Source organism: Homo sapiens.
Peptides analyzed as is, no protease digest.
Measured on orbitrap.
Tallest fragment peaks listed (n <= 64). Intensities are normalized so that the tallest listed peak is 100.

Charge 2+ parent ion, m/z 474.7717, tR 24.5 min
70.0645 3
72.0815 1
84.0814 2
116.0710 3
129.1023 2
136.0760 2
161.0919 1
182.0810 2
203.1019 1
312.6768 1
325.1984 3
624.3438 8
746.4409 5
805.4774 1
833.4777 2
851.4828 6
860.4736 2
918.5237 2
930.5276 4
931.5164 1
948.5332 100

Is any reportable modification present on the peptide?
No, none to report.

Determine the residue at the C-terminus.
Proline, P.

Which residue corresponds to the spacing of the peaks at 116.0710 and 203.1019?
Here the gap is 87.0309, a match for serine (S) with its residue mass of 87.0320.

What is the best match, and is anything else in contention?
PARPAPRSP [98%]

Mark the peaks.
948.5332 precursor; 624.3438 y6; 851.4828 y8; 746.4409 b7; 70.0645 immonium P; 116.0710 y1; 325.1984 b3; 833.4777 b8; 203.1019 y2; 805.4774 a8; 312.6768 y6(2+)

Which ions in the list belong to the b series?
b3, b7 and b8.

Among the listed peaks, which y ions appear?
y1, y2, y6 and y8.

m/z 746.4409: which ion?
Peak m/z 746.4409 -> b7: the first 7 residues (PARPAPR), charge 1+.

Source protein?
Nuclear envelope pore membrane protein POM 121 (POM121, Q96HA1), residues 167 to 175.